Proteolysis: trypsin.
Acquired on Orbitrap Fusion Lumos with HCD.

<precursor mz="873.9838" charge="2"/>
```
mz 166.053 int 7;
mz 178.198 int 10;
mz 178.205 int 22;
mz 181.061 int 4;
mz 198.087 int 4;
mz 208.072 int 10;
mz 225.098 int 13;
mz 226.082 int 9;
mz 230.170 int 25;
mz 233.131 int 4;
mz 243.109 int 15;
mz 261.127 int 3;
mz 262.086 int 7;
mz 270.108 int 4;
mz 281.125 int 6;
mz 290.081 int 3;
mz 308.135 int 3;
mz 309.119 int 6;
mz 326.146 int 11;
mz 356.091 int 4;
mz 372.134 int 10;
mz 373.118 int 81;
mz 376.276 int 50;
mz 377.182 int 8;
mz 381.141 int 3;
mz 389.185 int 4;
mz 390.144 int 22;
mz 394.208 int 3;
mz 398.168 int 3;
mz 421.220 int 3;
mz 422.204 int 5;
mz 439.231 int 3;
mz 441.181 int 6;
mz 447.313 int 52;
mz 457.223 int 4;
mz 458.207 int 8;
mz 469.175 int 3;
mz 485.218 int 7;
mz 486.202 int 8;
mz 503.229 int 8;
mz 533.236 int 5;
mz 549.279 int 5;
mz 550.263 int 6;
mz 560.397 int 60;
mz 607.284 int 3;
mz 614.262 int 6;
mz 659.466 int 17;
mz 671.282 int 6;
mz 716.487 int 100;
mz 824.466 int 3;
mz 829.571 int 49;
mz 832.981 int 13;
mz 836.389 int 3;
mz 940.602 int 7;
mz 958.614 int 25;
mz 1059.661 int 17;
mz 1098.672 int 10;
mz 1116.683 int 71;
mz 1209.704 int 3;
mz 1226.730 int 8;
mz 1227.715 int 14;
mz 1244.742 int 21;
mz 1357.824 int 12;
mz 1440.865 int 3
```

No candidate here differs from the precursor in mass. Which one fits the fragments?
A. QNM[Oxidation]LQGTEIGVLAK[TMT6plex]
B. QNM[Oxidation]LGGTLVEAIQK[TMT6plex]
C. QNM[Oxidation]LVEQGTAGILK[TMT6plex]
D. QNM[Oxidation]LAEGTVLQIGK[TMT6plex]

Answer: A

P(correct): 99%
Peak assignments:
  225.10 b2-H2O
  226.08 b2-NH3
  230.17 cleaved tag
  233.13 internal M[Oxidation]L-CO
  243.11 b2
  261.13 internal M[Oxidation]L
  262.09 internal NM[Oxidation]
  326.15 b3-CH4SO
  372.13 b3-H2O
  373.12 b3-NH3
  376.28 y1
  389.19 internal M[Oxidation]LQ
  390.14 b3
  439.23 b4-CH4SO
  447.31 y2
  485.22 b4-H2O
  486.20 b4-NH3
  503.23 b4
  560.40 y3
  614.26 b5-NH3
  659.47 y4
  671.28 b6-NH3
  716.49 y5
  829.57 y6
  940.60 y7-H2O
  958.61 y7
  1059.66 y8
  1098.67 y9-H2O
  1116.68 y9
  1226.73 y10-H2O
  1227.72 y10-NH3
  1244.74 y10
  1357.82 y11
  1440.87 y12-CH4SO